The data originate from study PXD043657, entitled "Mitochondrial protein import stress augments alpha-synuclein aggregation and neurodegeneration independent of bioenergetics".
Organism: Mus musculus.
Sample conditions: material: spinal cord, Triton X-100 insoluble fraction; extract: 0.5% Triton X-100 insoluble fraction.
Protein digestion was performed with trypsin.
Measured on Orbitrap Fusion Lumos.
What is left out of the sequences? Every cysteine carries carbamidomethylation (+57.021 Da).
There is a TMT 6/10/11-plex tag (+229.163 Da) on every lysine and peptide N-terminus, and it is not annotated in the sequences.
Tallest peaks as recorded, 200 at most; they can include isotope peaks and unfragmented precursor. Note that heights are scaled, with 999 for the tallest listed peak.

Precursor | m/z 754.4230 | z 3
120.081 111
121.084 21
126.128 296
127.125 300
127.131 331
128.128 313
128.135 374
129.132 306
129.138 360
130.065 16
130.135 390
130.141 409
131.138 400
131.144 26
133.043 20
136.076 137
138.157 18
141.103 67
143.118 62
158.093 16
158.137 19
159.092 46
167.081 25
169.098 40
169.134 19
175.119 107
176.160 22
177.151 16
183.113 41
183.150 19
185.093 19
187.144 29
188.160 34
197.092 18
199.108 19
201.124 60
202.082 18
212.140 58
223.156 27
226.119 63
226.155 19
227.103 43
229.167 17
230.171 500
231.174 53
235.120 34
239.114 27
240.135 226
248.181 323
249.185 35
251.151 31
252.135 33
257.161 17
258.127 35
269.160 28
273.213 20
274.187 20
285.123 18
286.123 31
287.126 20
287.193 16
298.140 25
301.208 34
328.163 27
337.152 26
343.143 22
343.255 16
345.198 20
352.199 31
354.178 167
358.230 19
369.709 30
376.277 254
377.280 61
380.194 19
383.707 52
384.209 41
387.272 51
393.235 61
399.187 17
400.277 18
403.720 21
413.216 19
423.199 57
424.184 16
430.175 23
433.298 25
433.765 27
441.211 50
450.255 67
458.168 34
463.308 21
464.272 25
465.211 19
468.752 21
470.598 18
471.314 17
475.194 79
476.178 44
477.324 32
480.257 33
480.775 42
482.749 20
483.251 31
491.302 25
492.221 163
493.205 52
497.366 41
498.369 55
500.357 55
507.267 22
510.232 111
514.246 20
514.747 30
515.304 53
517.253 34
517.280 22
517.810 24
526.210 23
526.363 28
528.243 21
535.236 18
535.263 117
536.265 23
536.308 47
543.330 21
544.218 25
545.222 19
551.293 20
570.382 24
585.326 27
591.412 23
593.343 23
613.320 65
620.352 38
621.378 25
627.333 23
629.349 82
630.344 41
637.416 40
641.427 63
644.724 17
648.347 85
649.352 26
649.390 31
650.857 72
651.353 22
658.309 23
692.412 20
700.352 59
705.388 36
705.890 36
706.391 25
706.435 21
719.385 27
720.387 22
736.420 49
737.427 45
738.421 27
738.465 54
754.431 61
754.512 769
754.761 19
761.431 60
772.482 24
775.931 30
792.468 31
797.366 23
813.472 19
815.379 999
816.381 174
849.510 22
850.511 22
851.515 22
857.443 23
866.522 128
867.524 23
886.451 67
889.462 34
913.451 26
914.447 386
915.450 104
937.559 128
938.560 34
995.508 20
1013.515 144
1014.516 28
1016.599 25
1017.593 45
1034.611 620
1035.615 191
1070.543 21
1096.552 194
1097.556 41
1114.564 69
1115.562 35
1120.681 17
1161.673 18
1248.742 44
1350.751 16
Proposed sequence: YGYSDVVTIPAGATHILVR (prob. 0.99)
Modified residues: only the fixed ones; Theoretical neutral mass: 2260.2419 Da; Matched intensity: 60%; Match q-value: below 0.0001; Observed mass: 2260.247 Da
Annotation: 126.128 -> tag reporter; 127.125 -> tag reporter; 127.131 -> tag reporter; 128.128 -> tag reporter; 128.135 -> tag reporter; 129.132 -> tag reporter; 129.138 -> tag reporter; 130.135 -> tag reporter; 130.141 -> tag reporter; 131.138 -> tag reporter; 131.144 -> tag reporter; 136.076 -> immonium Y; 141.103 -> internal PA-CO; 158.093 -> y1-NH3+; 169.098 -> internal PA; 175.119 -> y1+; 183.113 -> internal VT-H2O; 201.124 -> internal VT; 223.156 -> internal HI-CO; 226.119 -> internal PAG; 230.171 -> cleaved tag; 231.174 -> cleaved tag M+1; 239.114 -> internal TH; 251.151 -> internal HI; 257.161 -> y2-NH3+; 274.187 -> y2+; 352.199 -> internal THI; 387.272 -> y3+; 393.235 -> b1+; 433.765 -> y8++; 450.255 -> b2+; 500.357 -> y4+; 517.810 -> y10++; 535.263 -> internal PAGATH; 536.265 -> internal PAGATH M+1; 585.326 -> a3+; 613.320 -> b3+; 637.416 -> y5+; 700.352 -> b4+; 738.465 -> y6+; 792.468 -> y7-NH3+; 797.366 -> b5-H2O+; 815.379 -> b5+; 816.381 -> b5+ M+1; 866.522 -> y8+; 867.524 -> y8+ M+1; 886.451 -> a6+; 914.447 -> b6+; 915.450 -> b6+ M+1; 937.559 -> y9+; 938.560 -> y9+ M+1; 995.508 -> b7-H2O+; 1013.515 -> b7+; 1014.516 -> b7+ M+1; 1016.599 -> y10-H2O+; 1017.593 -> y10-NH3+; 1034.611 -> y10+; 1035.615 -> y10+ M+1; 1096.552 -> b8-H2O+; 1097.556 -> b8-H2O+ M+1; 1114.564 -> b8+; 1115.562 -> b8+ M+1; 1248.742 -> y12+